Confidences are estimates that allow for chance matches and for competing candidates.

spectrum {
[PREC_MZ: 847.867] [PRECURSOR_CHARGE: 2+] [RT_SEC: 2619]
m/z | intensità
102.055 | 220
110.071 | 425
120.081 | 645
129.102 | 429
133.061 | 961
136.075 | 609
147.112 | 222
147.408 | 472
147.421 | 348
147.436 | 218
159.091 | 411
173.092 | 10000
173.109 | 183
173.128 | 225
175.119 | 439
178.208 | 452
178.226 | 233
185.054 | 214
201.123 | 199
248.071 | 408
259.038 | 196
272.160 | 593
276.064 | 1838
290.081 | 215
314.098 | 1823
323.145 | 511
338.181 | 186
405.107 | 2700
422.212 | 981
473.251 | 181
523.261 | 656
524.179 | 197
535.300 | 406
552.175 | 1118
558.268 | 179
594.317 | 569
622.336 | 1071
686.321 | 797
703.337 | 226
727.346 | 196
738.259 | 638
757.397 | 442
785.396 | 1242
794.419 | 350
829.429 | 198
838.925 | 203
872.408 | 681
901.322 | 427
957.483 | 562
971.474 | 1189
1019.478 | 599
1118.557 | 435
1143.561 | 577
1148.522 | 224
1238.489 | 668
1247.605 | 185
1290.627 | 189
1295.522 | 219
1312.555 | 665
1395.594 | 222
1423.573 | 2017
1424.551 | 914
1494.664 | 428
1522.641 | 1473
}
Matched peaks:
E immonium 102.055
H immonium 110.071
F immonium 120.081
Y immonium 136.075
W immonium 159.091
y2+ 173.092
int(SL-CO) 173.128
int(SL) 201.123
a2+ 248.071
y3+ 272.160
b2+ 276.064
int(C(cam)E) 290.081
int(HGQ) 323.145
int(SLH) 338.181
b3+ 405.107
int(HGQV) 422.212
a4+ 524.179
b4+ 552.175
b5+ 738.259
y8+ 794.419
b6+ 901.322
y9+ 957.483
y10+ 1143.561
b9+ 1238.489
y11+ 1290.627
b10+ 1295.522
a11+ 1395.594
b11+ 1423.573
a12+ 1494.664
b12+ 1522.641
Candidates:
* DC(cam)EFWYSLHGQVPG	almost certain
Formula: C77H103N19O23S; Monoisotopic mass: 1693.7195 Da; Bonds covered: 9 of 13; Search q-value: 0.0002

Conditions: Sample details: run type: standard; material: synthetic tryptic peptide pool. Instrument: Orbitrap Fusion ETD, HCD. These are synthetic peptides, not a digest.